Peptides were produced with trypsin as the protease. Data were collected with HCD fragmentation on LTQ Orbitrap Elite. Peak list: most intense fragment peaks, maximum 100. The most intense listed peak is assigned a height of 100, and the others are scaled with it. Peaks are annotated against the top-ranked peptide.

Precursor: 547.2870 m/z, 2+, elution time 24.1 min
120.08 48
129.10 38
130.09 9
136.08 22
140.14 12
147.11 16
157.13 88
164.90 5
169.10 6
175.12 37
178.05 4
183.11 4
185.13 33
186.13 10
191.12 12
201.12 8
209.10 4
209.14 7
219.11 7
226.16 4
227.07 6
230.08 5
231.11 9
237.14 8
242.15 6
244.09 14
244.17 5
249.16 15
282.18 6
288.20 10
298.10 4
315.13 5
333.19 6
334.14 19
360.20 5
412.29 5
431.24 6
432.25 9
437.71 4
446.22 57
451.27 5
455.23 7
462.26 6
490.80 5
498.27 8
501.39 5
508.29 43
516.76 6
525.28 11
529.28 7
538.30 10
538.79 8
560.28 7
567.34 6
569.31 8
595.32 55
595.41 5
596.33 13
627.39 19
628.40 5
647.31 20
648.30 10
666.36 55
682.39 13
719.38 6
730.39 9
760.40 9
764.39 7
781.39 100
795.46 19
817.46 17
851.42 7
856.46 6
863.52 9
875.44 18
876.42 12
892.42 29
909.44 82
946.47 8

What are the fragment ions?
175.12 y1, 288.20 y2, 451.27 y3, 508.29 y4, 595.32 y5, 666.36 y6, 781.39 y7, 909.44 y8, 455.23 y8^2, 185.13 b2, 892.42 y8-NH3, 446.22 y8-H2O^2, 157.13 a2, 244.09 int. QD, 136.08 immonium Y

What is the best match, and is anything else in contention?
1. ALQDASGYIR: firm

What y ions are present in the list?
y1, y2, y3, y4, y5, y6, y7 and y8.

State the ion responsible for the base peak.
mz=781.39; ion=y7; description=the last 7 residues (DASGYIR), charge 1+